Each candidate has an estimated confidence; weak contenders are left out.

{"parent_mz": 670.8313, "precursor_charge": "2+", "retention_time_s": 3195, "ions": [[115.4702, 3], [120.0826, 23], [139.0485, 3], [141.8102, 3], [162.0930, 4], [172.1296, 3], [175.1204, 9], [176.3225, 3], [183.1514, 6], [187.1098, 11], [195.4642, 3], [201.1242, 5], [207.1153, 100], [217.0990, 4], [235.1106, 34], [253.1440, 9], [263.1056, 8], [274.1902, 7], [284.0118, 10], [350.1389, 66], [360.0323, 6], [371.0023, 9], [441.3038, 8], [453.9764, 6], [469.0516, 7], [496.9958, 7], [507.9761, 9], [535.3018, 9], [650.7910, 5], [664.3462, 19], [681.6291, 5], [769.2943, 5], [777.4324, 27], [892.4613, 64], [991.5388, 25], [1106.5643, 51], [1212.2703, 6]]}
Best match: SFDVDIENFVR
Certainty: 0.99
Mods: none
Theoretical neutral mass: 1339.6408 Da
Matched intensity: 77%
Bond coverage: 8 of 10
Taxon: Homo sapiens
Order taken from the database: S1-F2, N8-F9
Peak assignments: 175.1204 is y1; 274.1902 is y2; 535.3018 is y4; 664.3462 is y5; 777.4324 is y6; 892.4613 is y7; 991.5388 is y8; 1106.5643 is y9; 235.1106 is b2; 350.1389 is b3; 217.0990 is b2-18; 207.1153 is a2; 263.1056 is internal-FD; 120.0826 is immonium F

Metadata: Sample organism: Homo sapiens. The peptide ions were fragmented by HCD.